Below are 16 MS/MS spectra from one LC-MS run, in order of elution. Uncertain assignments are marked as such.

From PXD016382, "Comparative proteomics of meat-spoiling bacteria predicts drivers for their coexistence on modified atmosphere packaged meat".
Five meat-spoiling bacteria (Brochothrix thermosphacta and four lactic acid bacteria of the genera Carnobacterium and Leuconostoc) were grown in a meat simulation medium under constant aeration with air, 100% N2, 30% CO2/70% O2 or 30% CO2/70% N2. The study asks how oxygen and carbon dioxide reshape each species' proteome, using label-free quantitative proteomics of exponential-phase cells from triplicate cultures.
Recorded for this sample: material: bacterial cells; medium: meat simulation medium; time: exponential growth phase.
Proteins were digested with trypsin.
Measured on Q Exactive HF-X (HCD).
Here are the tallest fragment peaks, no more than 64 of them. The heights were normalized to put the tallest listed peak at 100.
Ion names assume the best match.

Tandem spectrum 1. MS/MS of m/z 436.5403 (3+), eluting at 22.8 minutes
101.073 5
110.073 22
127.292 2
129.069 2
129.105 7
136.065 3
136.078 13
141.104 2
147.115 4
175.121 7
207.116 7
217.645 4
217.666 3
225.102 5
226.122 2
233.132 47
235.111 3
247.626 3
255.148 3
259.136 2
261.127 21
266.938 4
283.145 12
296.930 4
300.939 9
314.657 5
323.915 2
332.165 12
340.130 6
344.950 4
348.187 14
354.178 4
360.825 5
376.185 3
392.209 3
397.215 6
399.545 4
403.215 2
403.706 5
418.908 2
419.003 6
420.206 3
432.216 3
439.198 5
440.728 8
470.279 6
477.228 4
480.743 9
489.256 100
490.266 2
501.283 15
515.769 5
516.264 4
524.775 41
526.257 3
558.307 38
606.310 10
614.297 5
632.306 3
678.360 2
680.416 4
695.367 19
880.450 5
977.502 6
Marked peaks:
110.073  imm. H
136.078  imm. Y
129.105  y1-H2O
340.130  b3
397.215  y3
101.073  imm. Q
439.198  b4
225.102  b2
147.115  y1
526.257  y4
Possible peptides:
- SHDVTNQESYK | 90%

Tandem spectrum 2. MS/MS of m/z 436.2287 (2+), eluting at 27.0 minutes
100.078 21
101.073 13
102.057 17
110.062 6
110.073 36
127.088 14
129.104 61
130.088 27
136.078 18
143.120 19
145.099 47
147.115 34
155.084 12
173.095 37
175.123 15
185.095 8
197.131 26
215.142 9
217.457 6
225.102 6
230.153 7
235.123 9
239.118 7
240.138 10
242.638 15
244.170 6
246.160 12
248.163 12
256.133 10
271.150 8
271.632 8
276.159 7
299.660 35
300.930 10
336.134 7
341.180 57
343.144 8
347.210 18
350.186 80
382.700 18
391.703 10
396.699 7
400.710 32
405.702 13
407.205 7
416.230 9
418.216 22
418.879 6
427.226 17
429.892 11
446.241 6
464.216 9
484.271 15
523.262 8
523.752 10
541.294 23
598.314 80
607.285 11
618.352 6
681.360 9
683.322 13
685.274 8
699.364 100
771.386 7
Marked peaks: -
Possible peptides: unidentified

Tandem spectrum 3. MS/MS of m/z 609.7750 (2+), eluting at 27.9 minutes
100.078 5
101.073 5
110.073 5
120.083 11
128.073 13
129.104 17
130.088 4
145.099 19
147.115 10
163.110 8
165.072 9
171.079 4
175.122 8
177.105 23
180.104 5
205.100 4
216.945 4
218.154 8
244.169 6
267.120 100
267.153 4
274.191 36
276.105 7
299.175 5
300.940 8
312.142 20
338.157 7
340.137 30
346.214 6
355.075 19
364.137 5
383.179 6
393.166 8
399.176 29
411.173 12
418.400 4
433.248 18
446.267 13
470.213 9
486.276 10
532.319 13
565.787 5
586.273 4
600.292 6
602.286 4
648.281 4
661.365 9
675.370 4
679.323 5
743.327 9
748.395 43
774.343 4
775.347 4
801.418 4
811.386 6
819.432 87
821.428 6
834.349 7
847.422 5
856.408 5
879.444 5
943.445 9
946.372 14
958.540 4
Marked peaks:
743.327  y6
943.445  y8
175.122  y1
276.105  b2
101.073  imm. Q
856.408  y7
879.444  y8-CH4SO
679.323  y6-CH4SO
Possible peptides:
- M(ox)QSIGM(ox)NSYR | 90%

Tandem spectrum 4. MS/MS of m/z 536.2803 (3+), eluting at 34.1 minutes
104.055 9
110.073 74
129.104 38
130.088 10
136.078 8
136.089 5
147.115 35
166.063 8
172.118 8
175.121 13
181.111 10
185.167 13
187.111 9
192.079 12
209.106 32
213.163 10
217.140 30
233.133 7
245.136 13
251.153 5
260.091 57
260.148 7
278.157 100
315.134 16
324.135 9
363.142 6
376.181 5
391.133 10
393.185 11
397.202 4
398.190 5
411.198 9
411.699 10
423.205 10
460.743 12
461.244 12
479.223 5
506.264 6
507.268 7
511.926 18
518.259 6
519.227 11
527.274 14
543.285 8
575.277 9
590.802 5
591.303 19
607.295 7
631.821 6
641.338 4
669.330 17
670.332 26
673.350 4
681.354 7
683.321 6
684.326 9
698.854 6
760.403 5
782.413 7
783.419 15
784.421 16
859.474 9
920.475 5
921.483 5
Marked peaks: -
Possible peptides: unassigned

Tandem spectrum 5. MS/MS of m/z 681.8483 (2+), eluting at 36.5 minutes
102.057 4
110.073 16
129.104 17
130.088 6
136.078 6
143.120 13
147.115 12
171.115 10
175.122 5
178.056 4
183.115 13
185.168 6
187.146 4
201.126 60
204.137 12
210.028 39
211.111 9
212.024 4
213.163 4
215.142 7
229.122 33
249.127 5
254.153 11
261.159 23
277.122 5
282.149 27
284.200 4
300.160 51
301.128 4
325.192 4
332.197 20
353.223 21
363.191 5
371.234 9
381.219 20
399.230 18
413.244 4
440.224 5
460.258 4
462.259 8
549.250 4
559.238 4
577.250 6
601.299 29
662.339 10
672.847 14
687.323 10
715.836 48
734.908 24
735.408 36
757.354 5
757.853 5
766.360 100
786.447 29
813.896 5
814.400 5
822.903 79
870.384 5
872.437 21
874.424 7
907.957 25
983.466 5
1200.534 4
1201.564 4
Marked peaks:
786.447  y7
129.104  y1-H2O
110.073  imm. H
672.847  precursor-H2O 2+
147.115  y1
462.259  y4
136.078  imm. Y
577.250  b4
130.088  y1-NH3
249.127  a2
277.122  b2
363.191  y3
102.057  a1
549.250  a4
559.238  b4-H2O
Possible peptides:
- EFYHPVQVTDK | 90%

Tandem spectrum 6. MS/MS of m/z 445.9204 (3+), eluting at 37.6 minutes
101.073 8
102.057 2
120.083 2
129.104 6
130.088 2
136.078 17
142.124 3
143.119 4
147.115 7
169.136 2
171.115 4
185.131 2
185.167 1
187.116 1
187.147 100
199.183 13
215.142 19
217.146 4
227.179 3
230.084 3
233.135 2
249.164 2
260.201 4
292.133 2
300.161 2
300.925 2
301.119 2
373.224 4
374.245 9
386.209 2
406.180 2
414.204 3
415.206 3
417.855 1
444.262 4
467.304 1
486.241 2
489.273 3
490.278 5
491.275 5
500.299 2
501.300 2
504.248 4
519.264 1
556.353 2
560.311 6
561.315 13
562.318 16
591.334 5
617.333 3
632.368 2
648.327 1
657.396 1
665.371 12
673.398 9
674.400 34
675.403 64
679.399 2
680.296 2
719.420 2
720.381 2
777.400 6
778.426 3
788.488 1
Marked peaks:
136.078  imm. Y
147.115  y1
129.104  y1-H2O
504.248  y4
617.333  y5
130.088  y1-NH3
556.353  b6
486.241  y4-H2O
102.057  imm. E
719.420  b7
467.304  b5-H2O
Possible peptides:
- KAALTAYIENNK | 90%

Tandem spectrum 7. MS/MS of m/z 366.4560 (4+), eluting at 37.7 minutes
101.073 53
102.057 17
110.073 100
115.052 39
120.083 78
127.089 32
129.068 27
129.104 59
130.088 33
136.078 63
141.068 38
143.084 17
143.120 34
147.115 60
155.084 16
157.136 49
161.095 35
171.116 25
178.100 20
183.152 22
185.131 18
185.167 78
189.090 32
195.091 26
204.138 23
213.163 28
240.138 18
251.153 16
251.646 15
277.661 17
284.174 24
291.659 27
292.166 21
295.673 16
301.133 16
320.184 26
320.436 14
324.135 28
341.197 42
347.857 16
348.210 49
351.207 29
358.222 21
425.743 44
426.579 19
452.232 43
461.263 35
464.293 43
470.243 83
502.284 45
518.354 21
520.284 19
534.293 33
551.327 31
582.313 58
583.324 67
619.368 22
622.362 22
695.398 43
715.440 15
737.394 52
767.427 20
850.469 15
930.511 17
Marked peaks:
110.073  imm. H
470.243  y4
583.324  y5
136.078  imm. Y
147.115  y1
129.104  y1-H2O
582.313  y10-NH3 2+
348.210  internal PIH
452.232  y4-H2O
695.398  internal PIHYAL
341.197  y3
115.052  b2
130.088  y1-NH3
534.293  y9 2+
324.135  internal EGH
320.184  y11 4+
284.174  y2
292.166  y5 2+
767.427  y7
426.579  y11 3+
930.511  y8
102.057  imm. E
320.436  y11 4+ iso1
Possible peptides:
- GGAPIHYALIEGHK | 99%

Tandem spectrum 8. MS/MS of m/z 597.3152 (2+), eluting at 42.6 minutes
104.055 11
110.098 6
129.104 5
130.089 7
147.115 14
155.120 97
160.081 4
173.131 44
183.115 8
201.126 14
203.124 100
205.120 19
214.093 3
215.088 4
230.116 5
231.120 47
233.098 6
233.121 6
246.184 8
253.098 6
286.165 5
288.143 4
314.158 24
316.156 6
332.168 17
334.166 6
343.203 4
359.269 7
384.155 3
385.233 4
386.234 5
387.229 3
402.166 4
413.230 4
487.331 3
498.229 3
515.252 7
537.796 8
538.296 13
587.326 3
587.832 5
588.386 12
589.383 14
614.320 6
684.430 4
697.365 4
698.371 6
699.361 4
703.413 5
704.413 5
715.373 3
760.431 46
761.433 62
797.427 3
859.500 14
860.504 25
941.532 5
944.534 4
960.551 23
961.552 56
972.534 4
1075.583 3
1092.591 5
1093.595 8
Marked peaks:
253.098  b2
941.532  y7
684.430  y5
Possible peptides:
- DHEQPIWIR | 70%
- HDEQPIWIR | 5%
These differ by one swap of neighbours.

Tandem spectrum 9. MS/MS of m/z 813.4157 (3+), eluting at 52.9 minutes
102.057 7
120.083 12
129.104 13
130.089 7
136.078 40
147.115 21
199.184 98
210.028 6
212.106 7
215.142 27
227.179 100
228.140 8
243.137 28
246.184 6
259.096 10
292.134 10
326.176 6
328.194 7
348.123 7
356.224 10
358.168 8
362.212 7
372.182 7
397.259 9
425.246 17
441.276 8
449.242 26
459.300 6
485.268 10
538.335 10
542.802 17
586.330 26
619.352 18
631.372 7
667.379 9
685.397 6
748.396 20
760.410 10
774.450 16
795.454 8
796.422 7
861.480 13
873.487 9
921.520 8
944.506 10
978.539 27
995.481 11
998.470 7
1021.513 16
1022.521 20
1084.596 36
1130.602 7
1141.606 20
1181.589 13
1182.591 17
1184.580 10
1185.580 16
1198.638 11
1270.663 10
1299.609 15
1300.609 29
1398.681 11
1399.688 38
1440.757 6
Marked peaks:
136.078  imm. Y
1084.596  y9
243.137  b2
215.142  a2
147.115  y1
542.802  y9 2+
129.104  y1-H2O
1198.638  y10
485.268  y8-H2O 2+
760.410  y6
397.259  y3
873.487  y7
358.168  b3
130.089  y1-NH3
102.057  imm. E
631.372  y5
998.470  b8
1440.757  y12
Possible peptides:
- LEDSYYQVELNPNLEAYHLK | 90%
Likely co-fragmented peptide: LLVDYC(cam)IEGISNTK [z=2] - b2 227.179, y3 362.212, b4 441.276, y4 449.242, y6 619.352, y7 748.396, y8 861.480, y9 1021.513, y10 1184.580, y11 1299.609, y12 1398.681

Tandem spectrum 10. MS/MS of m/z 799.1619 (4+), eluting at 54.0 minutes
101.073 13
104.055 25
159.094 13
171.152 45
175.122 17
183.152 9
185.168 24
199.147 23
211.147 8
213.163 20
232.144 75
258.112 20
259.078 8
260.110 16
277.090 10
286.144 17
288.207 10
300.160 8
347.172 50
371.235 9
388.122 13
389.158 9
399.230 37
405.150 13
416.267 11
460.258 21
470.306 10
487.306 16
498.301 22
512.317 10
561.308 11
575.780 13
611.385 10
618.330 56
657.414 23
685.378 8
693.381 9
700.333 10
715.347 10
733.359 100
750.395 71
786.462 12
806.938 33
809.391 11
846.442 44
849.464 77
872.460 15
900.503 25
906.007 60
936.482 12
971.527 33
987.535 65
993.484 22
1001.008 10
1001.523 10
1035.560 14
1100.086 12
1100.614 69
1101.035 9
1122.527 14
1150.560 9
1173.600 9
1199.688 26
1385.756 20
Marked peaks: -
Possible peptides: no peptide assigned

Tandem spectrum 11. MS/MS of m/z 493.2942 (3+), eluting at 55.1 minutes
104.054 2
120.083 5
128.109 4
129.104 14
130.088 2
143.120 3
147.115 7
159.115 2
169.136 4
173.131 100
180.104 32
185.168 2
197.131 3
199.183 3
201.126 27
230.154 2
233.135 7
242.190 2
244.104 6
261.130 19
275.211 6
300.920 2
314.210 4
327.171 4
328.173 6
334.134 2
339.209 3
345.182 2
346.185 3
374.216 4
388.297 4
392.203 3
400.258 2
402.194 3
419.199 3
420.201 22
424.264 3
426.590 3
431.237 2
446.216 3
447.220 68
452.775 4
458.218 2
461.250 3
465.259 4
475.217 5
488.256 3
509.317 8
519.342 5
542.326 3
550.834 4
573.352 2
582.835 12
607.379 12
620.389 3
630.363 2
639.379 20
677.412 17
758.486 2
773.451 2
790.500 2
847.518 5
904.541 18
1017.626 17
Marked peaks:
173.131  a2
201.126  b2
639.379  y12 2+
261.130  internal LM(ox)
904.541  y9
1017.626  y10
677.412  y6
129.104  y1-H2O
582.835  y11 2+
607.379  y12-CH4SO 2+
509.317  y10 2+
147.115  y1
233.135  internal LM(ox)-CO
275.211  y2
328.173  internal TML-H2O
847.518  y8
519.342  y4
452.775  y9 2+
550.834  y11-CH4SO 2+
374.216  internal ILM(ox)
314.210  b3
388.297  y3
346.185  internal TML
426.590  y12 3+
461.250  b4
620.389  y5
424.264  y8 2+
339.209  y6 2+
130.088  y1-NH3
790.500  y7
242.190  internal LK
104.054  imm. M
431.237  internal LM(ox)LG
Possible peptides:
- SILM(ox)LGGIGTMLKK | 99%

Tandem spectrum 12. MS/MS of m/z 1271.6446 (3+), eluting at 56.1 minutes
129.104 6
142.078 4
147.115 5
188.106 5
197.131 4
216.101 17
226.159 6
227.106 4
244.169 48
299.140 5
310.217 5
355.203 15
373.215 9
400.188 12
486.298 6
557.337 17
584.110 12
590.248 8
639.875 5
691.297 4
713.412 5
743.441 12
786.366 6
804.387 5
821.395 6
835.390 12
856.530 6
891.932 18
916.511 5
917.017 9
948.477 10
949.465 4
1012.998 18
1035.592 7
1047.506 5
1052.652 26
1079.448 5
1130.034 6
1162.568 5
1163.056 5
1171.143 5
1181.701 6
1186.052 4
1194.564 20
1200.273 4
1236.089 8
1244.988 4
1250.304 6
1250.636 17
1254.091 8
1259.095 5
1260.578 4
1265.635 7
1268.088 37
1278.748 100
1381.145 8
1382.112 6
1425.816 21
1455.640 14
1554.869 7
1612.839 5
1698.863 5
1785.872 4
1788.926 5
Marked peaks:
1278.748  y12
244.169  y2
1268.088  b22 2+
1052.652  y10
1425.816  y13
1194.564  b21 2+
891.932  b16 2+
1012.998  b18 2+
1250.636  precursor-CH4SO 3+ iso1
216.101  b2
557.337  y5
355.203  y3-H2O
1455.640  b13-H2O
743.441  y7
400.188  b4-H2O
835.390  b15 2+
948.477  b17 2+
373.215  y3
1381.145  b24 2+
590.248  b6
1554.869  y14
1265.635  precursor-H2O 3+
486.298  y4
1250.304  precursor-CH4SO 3+
226.159  y2-H2O
856.530  y8
786.366  b8-H2O
1130.034  b20 2+
129.104  y1-H2O
1181.701  y11
1259.095  b22-H2O 2+
188.106  a2
310.217  internal PVI
299.140  b3-H2O
713.412  y13 2+
1047.506  b19-H2O 2+
1788.926  y16
147.115  y1
804.387  b8
639.875  y12 2+
1079.448  b10
227.106  internal PE
691.297  b7
1186.052  b21-NH3 2+
197.131  internal PV
Possible peptides:
- NTTTGDTLC(cam)DEKHPVILESM(ox)EFPEPVISVAIEPK | 99%

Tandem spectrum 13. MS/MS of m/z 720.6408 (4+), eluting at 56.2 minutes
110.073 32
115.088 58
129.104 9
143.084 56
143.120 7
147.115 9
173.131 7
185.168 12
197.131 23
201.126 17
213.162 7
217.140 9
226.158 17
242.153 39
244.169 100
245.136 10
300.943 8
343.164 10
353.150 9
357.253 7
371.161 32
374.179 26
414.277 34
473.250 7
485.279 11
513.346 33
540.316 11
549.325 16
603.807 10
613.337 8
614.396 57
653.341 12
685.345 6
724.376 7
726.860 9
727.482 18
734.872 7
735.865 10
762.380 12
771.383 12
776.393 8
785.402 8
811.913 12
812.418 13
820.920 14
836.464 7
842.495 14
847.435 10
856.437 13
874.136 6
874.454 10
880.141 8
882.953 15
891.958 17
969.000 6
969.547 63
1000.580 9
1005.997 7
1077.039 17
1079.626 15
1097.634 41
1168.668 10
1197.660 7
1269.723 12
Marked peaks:
244.169  y2
115.088  a2
614.396  y6
143.084  b2
1097.634  y11
242.153  b3
414.277  y4
513.346  y5
110.073  imm. H
371.161  internal PGTD
727.482  y7
891.958  b16 2+
226.158  y2-H2O
1077.039  b20 2+
201.126  internal SL
549.325  y11 2+
882.953  b16-H2O 2+
1079.626  y11-H2O
856.437  b15 2+
1269.723  y13
185.168  internal VL-CO
540.316  y11-H2O 2+
1168.668  y12
343.164  internal LND
847.435  b15-H2O 2+
147.115  y1
129.104  y1-H2O
1000.580  y10
880.141  y24 3+
357.253  y3
724.376  b13 2+
213.162  internal VL
173.131  internal SL-CO
969.000  b18 2+
Possible peptides:
- AAVLNDLHFESLHYTAPGTDLTVGLPK | 99%

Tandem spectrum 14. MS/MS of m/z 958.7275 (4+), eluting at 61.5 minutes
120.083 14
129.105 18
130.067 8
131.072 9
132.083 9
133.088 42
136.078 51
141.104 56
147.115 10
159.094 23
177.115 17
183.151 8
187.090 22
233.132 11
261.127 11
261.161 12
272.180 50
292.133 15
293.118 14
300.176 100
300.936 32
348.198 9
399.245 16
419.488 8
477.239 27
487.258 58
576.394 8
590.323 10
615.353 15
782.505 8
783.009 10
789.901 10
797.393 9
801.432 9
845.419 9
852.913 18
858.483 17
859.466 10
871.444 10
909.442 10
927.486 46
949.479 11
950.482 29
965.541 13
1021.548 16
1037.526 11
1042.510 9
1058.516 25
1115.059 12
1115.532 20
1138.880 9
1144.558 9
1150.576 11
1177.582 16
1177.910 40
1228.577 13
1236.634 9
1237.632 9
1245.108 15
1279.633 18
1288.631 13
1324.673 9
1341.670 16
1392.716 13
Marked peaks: -
Possible peptides: unassigned

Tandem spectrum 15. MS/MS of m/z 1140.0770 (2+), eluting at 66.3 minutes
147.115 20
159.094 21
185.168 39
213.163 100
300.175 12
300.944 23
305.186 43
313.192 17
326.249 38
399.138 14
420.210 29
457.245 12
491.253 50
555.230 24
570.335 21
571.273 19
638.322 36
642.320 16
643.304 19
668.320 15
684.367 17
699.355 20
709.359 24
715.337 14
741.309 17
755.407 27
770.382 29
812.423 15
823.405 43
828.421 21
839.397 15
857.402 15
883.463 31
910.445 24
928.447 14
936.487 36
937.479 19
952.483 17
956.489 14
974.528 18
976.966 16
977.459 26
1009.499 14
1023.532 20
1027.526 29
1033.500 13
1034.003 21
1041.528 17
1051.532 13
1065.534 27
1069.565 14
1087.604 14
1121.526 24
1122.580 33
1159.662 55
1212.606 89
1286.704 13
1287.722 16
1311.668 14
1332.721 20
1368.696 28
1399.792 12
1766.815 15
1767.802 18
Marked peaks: -
Possible peptides: unidentified

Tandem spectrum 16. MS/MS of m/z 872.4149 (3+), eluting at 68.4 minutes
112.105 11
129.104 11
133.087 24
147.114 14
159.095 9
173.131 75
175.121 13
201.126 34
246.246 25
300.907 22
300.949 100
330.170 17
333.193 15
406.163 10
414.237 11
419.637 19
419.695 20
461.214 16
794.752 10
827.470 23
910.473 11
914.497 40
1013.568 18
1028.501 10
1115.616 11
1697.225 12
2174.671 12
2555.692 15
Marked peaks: -
Possible peptides: unidentified